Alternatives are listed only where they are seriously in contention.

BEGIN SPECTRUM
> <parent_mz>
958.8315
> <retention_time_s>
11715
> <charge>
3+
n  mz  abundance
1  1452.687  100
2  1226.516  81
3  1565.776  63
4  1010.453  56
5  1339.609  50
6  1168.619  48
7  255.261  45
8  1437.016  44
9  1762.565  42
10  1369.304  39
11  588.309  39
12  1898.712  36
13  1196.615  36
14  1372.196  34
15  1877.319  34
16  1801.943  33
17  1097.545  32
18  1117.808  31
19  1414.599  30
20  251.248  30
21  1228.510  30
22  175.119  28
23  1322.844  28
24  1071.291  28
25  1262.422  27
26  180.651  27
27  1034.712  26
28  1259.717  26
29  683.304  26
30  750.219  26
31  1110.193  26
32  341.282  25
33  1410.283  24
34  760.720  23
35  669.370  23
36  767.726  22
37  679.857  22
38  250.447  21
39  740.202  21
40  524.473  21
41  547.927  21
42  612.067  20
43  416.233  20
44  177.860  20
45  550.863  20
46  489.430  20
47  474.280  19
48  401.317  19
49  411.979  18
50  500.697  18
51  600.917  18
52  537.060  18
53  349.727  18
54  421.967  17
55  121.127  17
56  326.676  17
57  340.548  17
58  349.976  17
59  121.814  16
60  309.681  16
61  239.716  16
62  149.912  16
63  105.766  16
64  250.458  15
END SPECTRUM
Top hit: (tmt)-ADRPDAQNVIILITDGYSDINADR
Estimated probability: 0.90
Molecular formula: C120[13C]4H201N34[15N]O43
Backbone bonds with an ion: 10 of 23
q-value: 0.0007
From protein: Collagen, type VI, alpha (MGAL_10B022863, A0A8B6H779)
Species: Mytilus galloprovincialis
Labelled peaks: y1 at 175.119, b2 at 416.233, y5 at 588.309, y9 at 1010.453, b8 at 1097.545, a9 at 1168.619, b9 at 1196.615, y11 at 1226.516, y12 at 1339.609, y13 at 1452.687, y14 at 1565.776

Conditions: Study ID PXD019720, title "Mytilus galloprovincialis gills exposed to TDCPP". In terms of species, the sample is from Mytilus galloprovincialis. Proteolysis: trypsin. The instrument in this experiment was LTQ Orbitrap Elite.